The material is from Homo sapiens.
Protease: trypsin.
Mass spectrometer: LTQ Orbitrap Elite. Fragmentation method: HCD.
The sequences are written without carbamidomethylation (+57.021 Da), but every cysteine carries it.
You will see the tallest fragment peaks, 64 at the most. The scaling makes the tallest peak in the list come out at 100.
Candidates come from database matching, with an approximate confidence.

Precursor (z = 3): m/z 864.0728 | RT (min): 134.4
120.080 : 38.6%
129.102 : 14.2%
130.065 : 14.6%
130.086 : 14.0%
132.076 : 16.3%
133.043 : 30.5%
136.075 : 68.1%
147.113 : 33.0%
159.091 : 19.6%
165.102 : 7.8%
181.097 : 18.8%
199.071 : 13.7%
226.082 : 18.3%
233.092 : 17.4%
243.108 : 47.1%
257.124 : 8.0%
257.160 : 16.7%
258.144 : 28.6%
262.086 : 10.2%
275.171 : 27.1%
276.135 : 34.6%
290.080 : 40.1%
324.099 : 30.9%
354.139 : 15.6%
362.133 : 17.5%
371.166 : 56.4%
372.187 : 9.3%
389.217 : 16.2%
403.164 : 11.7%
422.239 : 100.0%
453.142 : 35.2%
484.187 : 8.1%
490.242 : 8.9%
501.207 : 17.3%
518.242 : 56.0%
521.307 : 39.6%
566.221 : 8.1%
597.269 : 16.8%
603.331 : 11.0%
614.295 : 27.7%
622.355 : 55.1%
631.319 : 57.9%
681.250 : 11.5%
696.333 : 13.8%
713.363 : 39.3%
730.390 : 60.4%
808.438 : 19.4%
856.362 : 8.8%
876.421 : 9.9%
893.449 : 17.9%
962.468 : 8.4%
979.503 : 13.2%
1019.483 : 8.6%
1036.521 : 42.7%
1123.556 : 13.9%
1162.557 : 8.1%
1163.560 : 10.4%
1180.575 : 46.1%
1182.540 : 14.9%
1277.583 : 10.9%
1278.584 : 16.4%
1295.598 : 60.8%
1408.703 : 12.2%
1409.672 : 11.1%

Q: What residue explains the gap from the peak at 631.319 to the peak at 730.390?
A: The gap equals 99.071 and corresponds to valine (V), which has a residue mass of 99.068.

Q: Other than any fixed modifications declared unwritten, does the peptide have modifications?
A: Modifications to report: none.

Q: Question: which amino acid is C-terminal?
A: Lysine (K)

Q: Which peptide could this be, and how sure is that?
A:
  NQQFLVYCEIDGSGNGWTVFQK [99%]

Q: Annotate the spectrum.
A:
ion	m/z
imm. F	120.080
y1-H2O	129.102
y1-NH3	130.086
imm. C(cam)	133.043
imm. Y	136.075
y1	147.113
imm. W	159.091
b2-NH3	226.082
b2	243.108
QQ internal	257.124
y2-H2O	257.160
y2-NH3	258.144
CE-CO internal	262.086
y2	275.171
QF internal	276.135
CE internal	290.080
YC internal	324.099
b3-NH3	354.139
b3	371.166
QFL internal	389.217
CEI internal	403.164
y3	422.239
YCE internal	453.142
a4	490.242
b4-NH3	501.207
b4	518.242
y4	521.307
b5-NH3	614.295
y5	622.355
b5	631.319
y13-NH3^2+	696.333
b6-NH3	713.363
b6	730.390
y6	808.438
b7-NH3	876.421
b7	893.449
y8-NH3	962.468
y8	979.503
y9-NH3	1019.483
y9	1036.521
y10	1123.556
y11-H2O	1162.557
y11-NH3	1163.560
y11	1180.575
b9	1182.540
b10-H2O	1277.583
b10-NH3	1278.584
b10	1295.598
y13	1408.703

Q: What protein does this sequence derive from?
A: Fibrinogen gamma chain (FGG, P02679), residues 201 to 222.

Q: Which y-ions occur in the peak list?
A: y1, y2, y3, y4, y5, y6, y8, y9, y10, y11 and y13.